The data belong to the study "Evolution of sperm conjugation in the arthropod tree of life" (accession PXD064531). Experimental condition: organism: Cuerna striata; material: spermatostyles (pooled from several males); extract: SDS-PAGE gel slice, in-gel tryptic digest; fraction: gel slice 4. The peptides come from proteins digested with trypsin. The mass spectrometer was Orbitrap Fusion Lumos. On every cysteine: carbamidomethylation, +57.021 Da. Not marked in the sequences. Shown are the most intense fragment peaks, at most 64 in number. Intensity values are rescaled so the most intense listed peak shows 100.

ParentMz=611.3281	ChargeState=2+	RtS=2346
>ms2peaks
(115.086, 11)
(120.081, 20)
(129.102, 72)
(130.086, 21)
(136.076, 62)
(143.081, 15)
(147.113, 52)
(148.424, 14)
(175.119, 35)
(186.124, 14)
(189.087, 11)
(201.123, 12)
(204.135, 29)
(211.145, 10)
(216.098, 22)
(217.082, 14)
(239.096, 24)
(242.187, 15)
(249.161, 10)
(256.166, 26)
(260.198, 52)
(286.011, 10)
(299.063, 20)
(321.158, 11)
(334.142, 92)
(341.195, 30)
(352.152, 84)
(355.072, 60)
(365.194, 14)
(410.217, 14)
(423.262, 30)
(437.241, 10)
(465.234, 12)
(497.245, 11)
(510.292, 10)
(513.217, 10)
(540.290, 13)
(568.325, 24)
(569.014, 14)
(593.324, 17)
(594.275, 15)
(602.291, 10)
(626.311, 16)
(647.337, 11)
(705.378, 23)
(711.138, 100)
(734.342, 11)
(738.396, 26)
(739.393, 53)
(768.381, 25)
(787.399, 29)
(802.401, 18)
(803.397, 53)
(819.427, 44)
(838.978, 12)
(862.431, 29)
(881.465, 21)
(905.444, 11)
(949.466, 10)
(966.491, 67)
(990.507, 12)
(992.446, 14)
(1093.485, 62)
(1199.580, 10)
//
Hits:
* AALFNHNIHGK [99%]
Modifications: none | Explained intensity: 33% | Observed mass: 1220.642 Da
Interpreted peaks: 147.113 (y1); 204.135 (y2); 341.195 (y3); 568.325 (y5); 705.378 (y6); 819.427 (y7); 410.217 (y7++); 966.491 (y8); 540.290 (y9++); 143.081 (b2); 256.166 (b3); 768.381 (b7); 881.465 (b8); 129.102 (y1-H2O); 130.086 (y1-NH3); 186.124 (y2-H2O); 802.401 (y7-NH3); 949.466 (y8-NH3); 115.086 (a2); 365.194 (int HNI); 120.081 (immonium F)